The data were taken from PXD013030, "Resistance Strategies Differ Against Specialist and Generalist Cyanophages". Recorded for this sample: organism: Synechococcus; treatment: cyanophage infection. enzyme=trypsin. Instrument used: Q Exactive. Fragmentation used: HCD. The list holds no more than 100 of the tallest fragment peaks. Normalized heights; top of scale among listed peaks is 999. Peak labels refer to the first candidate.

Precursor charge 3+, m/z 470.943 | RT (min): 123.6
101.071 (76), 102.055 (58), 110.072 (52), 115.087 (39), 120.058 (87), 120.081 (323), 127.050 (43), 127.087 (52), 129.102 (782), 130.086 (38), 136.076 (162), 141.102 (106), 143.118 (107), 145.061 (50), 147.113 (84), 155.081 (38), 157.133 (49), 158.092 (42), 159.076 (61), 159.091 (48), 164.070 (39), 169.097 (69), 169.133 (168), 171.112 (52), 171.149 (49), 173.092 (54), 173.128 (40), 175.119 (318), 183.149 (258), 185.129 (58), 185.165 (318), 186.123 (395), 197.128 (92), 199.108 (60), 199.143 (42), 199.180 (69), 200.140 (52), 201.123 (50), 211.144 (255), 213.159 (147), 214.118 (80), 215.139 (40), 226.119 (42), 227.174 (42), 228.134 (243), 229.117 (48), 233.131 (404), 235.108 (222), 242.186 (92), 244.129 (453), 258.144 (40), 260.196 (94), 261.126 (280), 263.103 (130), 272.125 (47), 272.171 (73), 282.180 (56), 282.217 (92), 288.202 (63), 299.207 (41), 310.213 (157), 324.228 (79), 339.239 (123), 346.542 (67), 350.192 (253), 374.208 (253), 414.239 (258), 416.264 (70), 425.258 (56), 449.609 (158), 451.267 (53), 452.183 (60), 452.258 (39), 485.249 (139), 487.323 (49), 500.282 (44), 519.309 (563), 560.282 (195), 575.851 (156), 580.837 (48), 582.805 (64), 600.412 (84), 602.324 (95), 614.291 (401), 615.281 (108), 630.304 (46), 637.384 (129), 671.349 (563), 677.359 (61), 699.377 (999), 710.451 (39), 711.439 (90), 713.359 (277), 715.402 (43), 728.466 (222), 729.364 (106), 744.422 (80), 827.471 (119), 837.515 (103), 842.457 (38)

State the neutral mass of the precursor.
Take the m/z, subtract 1.00728, multiply what remains by 3, and you get 1409.807 Da.

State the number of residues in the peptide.
The peptide is 12 residues long.

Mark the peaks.
175.119 y1, 416.264 y3, 602.324 y5, 699.377 y6, 350.192 y6++, 827.471 y7, 414.239 y7++, 519.309 y9++, 346.542 y9+++, 575.851 y10++, 261.126 b2, 374.208 b3, 158.092 y1-NH3, 197.128 b2-CH4SO, 310.213 b3-CH4SO, 233.131 a2, 449.609 parent-CH4SO+++, 324.228 LIP internal, 339.239 PLK internal, 101.071 Imm-Q, 102.055 Imm-E

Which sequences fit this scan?
M[+15.9949]LIPLKPGELQR, probability 99%